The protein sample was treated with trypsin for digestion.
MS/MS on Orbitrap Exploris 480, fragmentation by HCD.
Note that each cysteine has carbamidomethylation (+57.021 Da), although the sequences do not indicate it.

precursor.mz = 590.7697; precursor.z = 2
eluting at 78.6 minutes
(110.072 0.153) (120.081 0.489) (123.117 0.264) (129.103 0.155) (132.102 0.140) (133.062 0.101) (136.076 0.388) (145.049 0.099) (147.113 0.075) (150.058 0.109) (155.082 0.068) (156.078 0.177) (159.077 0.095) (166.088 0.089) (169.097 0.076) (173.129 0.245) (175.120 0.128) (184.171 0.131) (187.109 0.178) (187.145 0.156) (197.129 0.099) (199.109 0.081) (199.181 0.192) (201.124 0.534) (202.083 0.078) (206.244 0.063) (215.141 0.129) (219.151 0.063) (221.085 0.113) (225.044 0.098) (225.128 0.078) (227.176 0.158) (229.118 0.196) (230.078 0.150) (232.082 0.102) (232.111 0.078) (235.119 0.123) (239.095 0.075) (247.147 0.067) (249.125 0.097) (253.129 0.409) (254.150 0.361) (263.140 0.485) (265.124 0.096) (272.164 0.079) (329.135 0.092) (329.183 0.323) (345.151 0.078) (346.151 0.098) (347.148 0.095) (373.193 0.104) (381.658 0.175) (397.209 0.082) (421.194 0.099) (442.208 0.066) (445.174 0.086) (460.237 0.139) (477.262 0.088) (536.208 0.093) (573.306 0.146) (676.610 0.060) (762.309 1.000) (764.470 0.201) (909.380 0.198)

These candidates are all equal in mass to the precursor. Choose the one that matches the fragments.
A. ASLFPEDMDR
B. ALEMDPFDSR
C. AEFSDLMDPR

Option A.

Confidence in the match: high, 99%
Ions assigned: 120.08 imm. F; 159.08 b2; 175.12 y1; 254.15 b3-H2O; 272.16 b3; 381.66 y6^2+; 421.19 y3; 536.21 y4; 762.31 y6; 909.38 y7